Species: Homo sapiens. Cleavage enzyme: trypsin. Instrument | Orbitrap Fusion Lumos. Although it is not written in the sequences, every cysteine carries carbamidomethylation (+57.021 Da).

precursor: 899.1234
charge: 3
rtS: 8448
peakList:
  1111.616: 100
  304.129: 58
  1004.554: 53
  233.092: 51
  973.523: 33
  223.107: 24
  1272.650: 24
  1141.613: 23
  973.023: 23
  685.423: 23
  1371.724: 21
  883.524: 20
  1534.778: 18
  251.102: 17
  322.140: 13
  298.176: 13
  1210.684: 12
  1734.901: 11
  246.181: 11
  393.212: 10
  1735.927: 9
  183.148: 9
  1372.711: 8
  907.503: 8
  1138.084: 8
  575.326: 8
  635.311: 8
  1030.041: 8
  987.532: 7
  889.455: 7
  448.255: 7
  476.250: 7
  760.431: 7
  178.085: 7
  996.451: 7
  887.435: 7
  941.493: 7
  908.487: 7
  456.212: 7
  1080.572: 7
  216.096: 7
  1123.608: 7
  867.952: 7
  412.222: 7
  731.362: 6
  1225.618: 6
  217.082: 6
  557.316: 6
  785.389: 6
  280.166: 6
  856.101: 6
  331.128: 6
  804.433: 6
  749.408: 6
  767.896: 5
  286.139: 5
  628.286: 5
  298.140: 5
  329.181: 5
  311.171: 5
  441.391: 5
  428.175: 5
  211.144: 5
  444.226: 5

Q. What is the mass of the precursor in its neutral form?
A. 2694.348 Da, which is the difference m/z − 1.00728 multiplied by 3.

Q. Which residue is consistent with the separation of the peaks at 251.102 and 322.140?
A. The spacing of 71.038 matches alanine (A), whose residue mass is 71.037.

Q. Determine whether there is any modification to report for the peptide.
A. Nope.

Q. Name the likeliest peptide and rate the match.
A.
  YSAVDTNPLSLYVMHPFWNTIVK - very strong, 99%

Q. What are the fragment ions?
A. int(PL-CO) (183.148), int(PL) (211.144), int(TN) (216.096), int(DT) (217.082), a_2 (223.107), b_2-H2O (233.092), y_2 (246.181), b_2 (251.102), int(PLS-H2O) (280.166), int(AVD) (286.139), int(PLS) (298.176), b_3-H2O (304.129), b_3 (322.140), int(DTNP) (428.175), y_6 (760.431), y_12++ (767.896), y_14++ (867.952), y_7 (907.503), y_16++ (973.023), y_16++ 13C (973.523), y_8-NH3 (987.532), y_8 (1004.554), y_17++ (1030.041), y_18++ (1080.572), y_9-H2O (1123.608), y_19++ (1138.084), y_9 (1141.613), y_10 (1272.650), y_11 (1371.724), y_12 (1534.778), y_14 (1734.901)
Probable second peptide in the scan: GISAFLVPMPTPGLTLGK/2 at m/z 900.01, with b_4 (329.181), b_5 (476.250), y_7 (685.423), y_9 (883.524), y_11 (1111.616), y_12 (1210.684)